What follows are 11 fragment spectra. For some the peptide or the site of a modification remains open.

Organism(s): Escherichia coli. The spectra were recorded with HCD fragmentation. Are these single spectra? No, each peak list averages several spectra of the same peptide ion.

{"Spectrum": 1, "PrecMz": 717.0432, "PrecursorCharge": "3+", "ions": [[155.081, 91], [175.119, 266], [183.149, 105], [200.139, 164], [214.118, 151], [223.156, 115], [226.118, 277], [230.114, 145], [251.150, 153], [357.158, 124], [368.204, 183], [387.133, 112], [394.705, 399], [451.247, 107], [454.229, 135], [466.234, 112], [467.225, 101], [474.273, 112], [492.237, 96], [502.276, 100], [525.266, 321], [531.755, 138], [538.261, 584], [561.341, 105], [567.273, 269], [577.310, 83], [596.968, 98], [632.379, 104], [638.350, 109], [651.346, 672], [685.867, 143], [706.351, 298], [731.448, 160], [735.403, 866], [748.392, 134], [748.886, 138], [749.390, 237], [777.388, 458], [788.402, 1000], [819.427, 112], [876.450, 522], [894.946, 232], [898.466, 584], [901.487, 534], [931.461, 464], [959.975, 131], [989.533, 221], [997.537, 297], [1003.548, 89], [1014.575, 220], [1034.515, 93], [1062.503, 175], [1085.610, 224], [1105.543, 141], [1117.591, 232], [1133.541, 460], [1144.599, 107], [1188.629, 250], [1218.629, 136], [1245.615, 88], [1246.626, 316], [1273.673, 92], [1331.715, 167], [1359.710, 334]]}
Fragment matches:
454.229: y4
502.276: b10^2+
525.266: y5
561.341: b5
632.379: b6
731.448: b7
1003.548: b10
Top candidate: GYKLVAVGNTFVFPMAGYSK (prob. 90%)
Formula: C102H153N23O26S
Protein: Lipoprotein 28 (nlpA, P04846)
Residues the ladder does not order: G1-V5, G8-T10, F11-M15, G17-K20

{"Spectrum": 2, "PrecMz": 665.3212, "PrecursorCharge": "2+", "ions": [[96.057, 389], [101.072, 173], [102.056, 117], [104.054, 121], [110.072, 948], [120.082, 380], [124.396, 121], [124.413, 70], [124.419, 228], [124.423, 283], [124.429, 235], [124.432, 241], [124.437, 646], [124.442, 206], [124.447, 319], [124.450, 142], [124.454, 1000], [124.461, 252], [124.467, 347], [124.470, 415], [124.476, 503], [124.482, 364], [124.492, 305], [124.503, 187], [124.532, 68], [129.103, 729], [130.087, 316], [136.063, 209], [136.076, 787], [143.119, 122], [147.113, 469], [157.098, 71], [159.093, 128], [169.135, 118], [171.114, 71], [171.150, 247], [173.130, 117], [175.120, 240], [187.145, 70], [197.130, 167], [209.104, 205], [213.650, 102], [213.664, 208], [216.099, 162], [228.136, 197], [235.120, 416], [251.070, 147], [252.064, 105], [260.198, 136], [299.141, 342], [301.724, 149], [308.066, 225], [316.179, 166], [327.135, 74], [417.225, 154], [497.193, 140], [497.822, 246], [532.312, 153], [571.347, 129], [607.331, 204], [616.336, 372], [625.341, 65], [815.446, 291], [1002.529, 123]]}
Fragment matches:
101.072: Imm-Q
110.072: Imm-H
129.103: y1-H2O
130.087: y1-NH3
147.113: y1
159.093: Imm-W
497.193: b4-H2O
532.312: y5
616.336: precursor-H3PO4^2+
815.446: y7
Top candidate: H(ph)PVTPWGVQTK (prob. 90%)
Formula: C58H89N16O18P
Protein: Large ribosomal subunit protein uL2 (rplB, P60422)
Residues the ladder does not order: H1-T4, P5-W6, G7-T10

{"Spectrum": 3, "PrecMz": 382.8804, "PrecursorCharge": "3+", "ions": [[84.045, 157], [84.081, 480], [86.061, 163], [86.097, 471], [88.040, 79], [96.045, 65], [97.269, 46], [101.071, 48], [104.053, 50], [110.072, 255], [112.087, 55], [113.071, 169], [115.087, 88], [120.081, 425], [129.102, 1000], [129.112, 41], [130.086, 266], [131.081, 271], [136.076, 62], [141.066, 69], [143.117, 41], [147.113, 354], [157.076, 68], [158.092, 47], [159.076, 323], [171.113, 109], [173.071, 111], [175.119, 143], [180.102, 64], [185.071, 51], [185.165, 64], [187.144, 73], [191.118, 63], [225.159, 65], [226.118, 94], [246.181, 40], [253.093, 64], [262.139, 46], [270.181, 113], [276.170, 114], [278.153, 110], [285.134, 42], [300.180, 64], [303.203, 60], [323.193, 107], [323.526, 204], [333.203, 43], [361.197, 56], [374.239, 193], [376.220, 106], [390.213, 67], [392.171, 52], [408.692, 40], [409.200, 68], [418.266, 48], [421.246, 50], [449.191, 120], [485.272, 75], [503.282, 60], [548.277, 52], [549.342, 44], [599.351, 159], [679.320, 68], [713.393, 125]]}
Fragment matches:
84.045: Imm-Q-NH3
84.081: Imm-K-NH3
101.071: Imm-Q
120.081: Imm-F
129.102: y1-H2O
130.086: y1-NH3
131.081: a2
141.066: b2-H2O
147.113: y1
159.076: b2
246.181: y2
278.153: a3
300.180: y6^2+
303.203: y3
374.239: y4
390.213: internal-FKN
421.246: y8^2+
485.272: y5-NH3
548.277: b5
599.351: y6
713.393: y7
Top candidate: GTFKNPQAGVK (prob. 99%)
Formula: C51H83N15O15
Protein: AsmA family protein YhjG (yhjG, P37645)
Residues the ladder does not order: G1-T2, P6-Q7

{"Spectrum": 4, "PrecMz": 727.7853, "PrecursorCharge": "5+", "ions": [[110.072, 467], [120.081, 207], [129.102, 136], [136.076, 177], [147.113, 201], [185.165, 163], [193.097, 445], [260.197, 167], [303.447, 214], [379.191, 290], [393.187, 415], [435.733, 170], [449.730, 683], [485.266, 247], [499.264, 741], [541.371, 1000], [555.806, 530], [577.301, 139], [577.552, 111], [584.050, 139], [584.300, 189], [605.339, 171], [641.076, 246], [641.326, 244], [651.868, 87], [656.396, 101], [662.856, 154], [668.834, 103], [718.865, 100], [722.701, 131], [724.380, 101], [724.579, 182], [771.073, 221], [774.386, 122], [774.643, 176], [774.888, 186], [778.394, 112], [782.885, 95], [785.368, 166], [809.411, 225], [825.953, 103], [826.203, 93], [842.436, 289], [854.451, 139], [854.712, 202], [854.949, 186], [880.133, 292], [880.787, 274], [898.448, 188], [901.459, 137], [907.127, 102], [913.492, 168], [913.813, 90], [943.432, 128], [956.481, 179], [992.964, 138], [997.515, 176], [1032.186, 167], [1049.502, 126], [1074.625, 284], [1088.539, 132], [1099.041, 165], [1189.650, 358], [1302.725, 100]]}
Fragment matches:
110.072: Imm-H
120.081: Imm-F
129.102: y1-H2O
136.076: Imm-Y
147.113: y1
193.097: a2
260.197: y2
393.187: b7^2+
449.730: b8^2+
499.264: b9^2+
541.371: y5
555.806: b10^2+
605.339: b11^2+
651.868: y12^2+
656.396: y6
662.856: b12^2+
724.380: precursor-NH3^5+
724.579: precursor-NH3^5+ isotope
771.073: y22^3+
778.394: b22^3+
785.368: b7
809.411: y23^3+
842.436: y24^3+
880.133: y25^3+
898.448: b8
907.127: b26^3+
997.515: b9
1032.186: b29^3+
1074.625: y10
1189.650: y11
1302.725: y12
Top candidate: GYDHRGVLVLVDGVRQGTDTGHLN(deam)GTFLDPALIK (prob. 90%)
Formula: C161H256N46O50
Residues the ladder does not order: G1-V7, G13-H22, G25-T26, F27-L28, P30-L32

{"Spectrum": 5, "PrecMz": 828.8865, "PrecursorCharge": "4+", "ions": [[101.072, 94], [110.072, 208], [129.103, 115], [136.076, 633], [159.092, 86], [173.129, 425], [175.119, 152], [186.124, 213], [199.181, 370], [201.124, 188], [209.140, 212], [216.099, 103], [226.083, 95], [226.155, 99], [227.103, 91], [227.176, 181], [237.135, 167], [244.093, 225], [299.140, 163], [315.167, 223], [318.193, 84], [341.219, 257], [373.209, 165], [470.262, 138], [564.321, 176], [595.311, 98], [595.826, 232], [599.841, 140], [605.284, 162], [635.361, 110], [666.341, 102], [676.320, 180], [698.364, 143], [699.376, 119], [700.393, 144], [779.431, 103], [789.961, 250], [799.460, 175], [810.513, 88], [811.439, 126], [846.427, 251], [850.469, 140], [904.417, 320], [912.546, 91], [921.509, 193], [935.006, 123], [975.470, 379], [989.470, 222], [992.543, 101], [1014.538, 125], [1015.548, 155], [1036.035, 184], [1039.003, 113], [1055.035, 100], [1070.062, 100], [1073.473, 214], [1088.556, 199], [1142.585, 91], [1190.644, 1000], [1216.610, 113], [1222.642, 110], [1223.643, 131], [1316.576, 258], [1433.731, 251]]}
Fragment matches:
110.072: Imm-H
136.076: Imm-Y
175.119: y1
209.140: a2
237.135: b2
318.193: b3-H2O
698.364: b6
699.376: b6 isotope
904.417: y14^2+
989.470: y16^2+
1039.003: y17^2+
1073.473: b9
1316.576: y10
Top candidate: HVVTFNMDEYVGLPKEHPESYYSFMHR (prob. 90%)
Formula: C151H214N38O43S2
Protein: Glucosamine-6-phosphate deaminase (nagB, P0A759)
Residues the ladder does not order: H1-V2, V3-N6, M7-E9, G12-L13, P14-H17, P18-H26

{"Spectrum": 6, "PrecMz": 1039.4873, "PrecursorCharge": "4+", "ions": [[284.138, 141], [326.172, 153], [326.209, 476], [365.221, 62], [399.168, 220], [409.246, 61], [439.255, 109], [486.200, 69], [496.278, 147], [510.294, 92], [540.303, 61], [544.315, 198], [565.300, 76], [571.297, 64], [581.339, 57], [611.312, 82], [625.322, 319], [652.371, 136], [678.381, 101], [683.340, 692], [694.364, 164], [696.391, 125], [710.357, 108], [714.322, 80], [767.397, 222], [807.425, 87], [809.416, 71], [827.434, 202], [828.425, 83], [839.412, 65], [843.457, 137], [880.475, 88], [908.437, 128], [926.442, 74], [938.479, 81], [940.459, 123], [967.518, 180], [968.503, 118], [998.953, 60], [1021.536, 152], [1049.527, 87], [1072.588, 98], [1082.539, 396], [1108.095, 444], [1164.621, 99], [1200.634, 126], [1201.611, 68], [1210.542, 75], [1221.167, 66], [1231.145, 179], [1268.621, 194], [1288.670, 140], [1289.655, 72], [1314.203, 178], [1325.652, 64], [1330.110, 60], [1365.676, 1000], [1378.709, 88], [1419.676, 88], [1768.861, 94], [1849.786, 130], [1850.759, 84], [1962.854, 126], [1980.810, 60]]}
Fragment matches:
284.138: internal-PW
326.172: internal-PDI
399.168: internal-PWD
409.246: y3
439.255: internal-PDII
486.200: internal-PWDS
510.294: y4
565.300: b6-H2O
581.339: y5
652.371: y6
678.381: b7-H2O
683.340: y12^2+
696.391: b7
714.322: internal-PWDSID
767.397: y7
809.416: b8-H2O
827.434: b8
828.425: b8 isotope
880.475: y8
967.518: y9
1082.539: b11
1268.621: y11
1325.652: b13
1330.110: b25-H2O^2+
1365.676: y12
Top candidate: GVTPDIIMPTGNEETETGEKFEDN(deam)ALPWDSIDAATYVK (prob. 75%); or GVTPDIIMPTGN(deam)EETETGEKFEDNALPWDSIDAATYVK (prob. 15%)
The peaks do not settle the modification site.
Protein: Tail-specific protease (prc, P23865)

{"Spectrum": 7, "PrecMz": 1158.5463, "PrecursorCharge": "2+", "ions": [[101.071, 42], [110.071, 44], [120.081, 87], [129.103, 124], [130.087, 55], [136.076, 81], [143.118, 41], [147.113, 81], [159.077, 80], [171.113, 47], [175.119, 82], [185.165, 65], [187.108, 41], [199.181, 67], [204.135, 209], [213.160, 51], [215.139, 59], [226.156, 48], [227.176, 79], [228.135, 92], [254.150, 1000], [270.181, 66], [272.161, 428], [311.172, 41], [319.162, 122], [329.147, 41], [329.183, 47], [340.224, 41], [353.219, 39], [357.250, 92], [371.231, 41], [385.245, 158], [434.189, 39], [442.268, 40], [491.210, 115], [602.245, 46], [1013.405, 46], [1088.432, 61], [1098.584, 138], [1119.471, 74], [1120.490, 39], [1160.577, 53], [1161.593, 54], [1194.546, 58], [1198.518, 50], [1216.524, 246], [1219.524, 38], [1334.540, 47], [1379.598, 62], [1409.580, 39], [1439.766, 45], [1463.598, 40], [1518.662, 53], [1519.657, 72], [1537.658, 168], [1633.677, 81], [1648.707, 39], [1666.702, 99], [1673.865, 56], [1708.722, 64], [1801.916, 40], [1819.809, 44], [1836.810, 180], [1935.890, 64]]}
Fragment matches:
101.071: Imm-Q
120.081: Imm-F
129.103: y1-H2O
130.087: y1-NH3
136.076: Imm-Y
147.113: y1
159.077: b2
185.165: internal-LV-CO
187.108: y2-NH3
199.181: internal-LL-CO
204.135: y2
213.160: internal-LV
215.139: internal-TL
227.176: internal-LL
254.150: b3-H2O
270.181: internal-LVG
272.161: b3
319.162: y3
357.250: a4
385.245: b4
434.189: y4
491.210: y5
602.245: y6-NH3
1194.546: y11
Top candidate: GTLLVGMEGTYPPFSFQGDDGK (prob. 90%)
Formula: C104H154N24O34S
Residues the ladder does not order: G1-T2, V5-Y11, P12-Q17

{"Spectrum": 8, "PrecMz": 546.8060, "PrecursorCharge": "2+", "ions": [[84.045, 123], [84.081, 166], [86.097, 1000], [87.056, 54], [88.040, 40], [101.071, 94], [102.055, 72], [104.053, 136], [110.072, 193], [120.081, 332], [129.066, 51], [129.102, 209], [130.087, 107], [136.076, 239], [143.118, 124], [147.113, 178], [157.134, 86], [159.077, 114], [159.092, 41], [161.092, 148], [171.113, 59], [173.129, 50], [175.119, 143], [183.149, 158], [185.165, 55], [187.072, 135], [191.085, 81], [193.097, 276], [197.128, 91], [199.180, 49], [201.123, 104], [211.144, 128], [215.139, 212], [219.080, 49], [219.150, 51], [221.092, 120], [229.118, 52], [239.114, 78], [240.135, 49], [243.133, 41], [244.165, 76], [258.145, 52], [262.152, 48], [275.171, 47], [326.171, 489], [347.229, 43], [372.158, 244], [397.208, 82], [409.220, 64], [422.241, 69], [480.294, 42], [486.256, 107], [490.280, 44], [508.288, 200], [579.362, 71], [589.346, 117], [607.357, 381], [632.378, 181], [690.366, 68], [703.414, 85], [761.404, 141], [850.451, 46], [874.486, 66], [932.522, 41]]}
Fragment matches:
86.097: Imm-L/I
88.040: Imm-D
110.072: Imm-H
161.092: y2
239.114: b2
326.171: internal-PLD
397.208: internal-PLDA
409.220: b4
480.294: a5
486.256: y5
490.280: b5-H2O
508.288: b5
579.362: a6
589.346: b6-H2O
607.357: b6
932.522: b9
Top candidate: HTGLVVPLDAA (prob. 99%)
Formula: C49H81N13O15
Protein: 3-isopropylmalate dehydratase small subunit (leuD, P30126)
Residues the ladder does not order: H1-T2, G3-L4, P7-D9

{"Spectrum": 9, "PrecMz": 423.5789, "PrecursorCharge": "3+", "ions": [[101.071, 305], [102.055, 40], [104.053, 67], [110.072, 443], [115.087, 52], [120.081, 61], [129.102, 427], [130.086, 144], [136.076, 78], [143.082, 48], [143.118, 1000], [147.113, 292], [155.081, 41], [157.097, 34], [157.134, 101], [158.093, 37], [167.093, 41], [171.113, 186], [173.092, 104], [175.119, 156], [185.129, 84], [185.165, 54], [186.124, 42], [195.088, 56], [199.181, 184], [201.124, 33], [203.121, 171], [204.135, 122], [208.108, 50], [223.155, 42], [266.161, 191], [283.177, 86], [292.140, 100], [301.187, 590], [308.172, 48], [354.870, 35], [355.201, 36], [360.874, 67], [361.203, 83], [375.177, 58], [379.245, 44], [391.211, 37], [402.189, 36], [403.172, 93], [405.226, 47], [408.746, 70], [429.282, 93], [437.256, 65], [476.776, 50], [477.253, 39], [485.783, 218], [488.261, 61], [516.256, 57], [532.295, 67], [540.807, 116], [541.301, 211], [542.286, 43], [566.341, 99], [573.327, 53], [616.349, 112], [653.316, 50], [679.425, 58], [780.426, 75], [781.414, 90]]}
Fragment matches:
101.071: Imm-Q
110.072: Imm-H
129.102: y1-H2O
130.086: y1-NH3
143.118: a2
147.113: y1
155.081: internal-PG
167.093: internal-GH-CO
171.113: b2
186.124: y2-H2O
195.088: internal-GH
204.135: y2
266.161: internal-HK
283.177: y3-H2O
292.140: internal-PGH
301.187: y3
308.172: internal-GHI
379.245: internal-IHK
405.226: internal-PGHI
408.746: y7^2+
429.282: y4
437.256: y8^2+
485.783: y9^2+
541.301: y10-NH3^2+
542.286: internal-PGHIH
566.341: y5
679.425: y6
Top candidate: GIQPGHIHKPGK (prob. 99%)
Formula: C57H93N19O14
Protein: Succinate--CoA ligase [ADP-forming] subunit alpha (sucD, P0AGE9)
Residues the ladder does not order: G1-I2

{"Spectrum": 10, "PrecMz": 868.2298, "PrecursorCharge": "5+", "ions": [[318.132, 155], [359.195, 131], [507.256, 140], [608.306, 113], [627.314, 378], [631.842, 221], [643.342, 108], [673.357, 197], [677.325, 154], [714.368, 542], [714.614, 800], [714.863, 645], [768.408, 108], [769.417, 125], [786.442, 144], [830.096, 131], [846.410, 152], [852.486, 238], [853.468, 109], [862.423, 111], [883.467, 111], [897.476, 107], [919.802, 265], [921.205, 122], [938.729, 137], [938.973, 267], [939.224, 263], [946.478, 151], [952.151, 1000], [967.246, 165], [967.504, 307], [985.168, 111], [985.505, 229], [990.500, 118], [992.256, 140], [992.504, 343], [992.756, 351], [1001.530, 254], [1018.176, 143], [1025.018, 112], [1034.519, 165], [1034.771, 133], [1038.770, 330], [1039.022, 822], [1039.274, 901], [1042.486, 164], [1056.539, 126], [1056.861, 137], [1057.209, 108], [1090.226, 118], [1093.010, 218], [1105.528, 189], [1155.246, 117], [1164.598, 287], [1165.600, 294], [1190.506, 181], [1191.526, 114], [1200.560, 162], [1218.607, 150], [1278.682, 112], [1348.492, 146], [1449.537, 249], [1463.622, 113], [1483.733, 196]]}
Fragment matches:
631.842: y11^2+
830.096: y21^3+
919.802: y24^3+
952.151: y25^3+
985.168: y26^3+
985.505: y26^3+ isotope
1056.539: y28^3+
1056.861: y28^3+ isotope
1057.209: y28^3+ 2nd isotope
1090.226: y29^3+
1483.733: b15
Top candidate: GQGETLAFAGHTDVVPPGDADRWINPPFEPTIRDGMLFGR (prob. 60%)

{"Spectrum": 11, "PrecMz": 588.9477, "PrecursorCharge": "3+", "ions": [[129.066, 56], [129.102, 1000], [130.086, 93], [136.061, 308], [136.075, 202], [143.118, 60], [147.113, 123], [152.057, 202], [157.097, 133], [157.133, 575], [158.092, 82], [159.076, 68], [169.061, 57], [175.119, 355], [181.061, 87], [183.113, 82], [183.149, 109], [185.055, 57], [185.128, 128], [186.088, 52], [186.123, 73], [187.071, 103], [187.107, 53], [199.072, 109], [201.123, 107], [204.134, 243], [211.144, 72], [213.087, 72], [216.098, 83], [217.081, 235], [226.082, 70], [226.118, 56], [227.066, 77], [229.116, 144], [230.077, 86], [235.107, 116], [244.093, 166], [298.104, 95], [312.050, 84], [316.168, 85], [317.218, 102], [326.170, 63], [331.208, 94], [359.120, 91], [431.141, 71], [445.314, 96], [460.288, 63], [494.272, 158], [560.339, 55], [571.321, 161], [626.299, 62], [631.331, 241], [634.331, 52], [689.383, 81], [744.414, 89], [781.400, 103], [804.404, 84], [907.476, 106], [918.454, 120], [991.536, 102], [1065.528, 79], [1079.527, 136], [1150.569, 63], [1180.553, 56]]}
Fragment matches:
129.102: a2
130.086: y1-NH3
147.113: y1
157.097: b2
186.123: y2-H2O
187.107: y2-NH3
204.134: y2
317.218: y3
359.120: internal-NDE
431.141: internal-DEAD
445.314: y4
560.339: y5
626.299: y11^2+
689.383: y6
804.404: y7
918.454: y8
1065.528: y9
1180.553: y10
Top candidate: GVIDEADFNDEDKLGK (prob. 99%)
Formula: C75H117N19O30
Residues the ladder does not order: G1-V2, I3-E5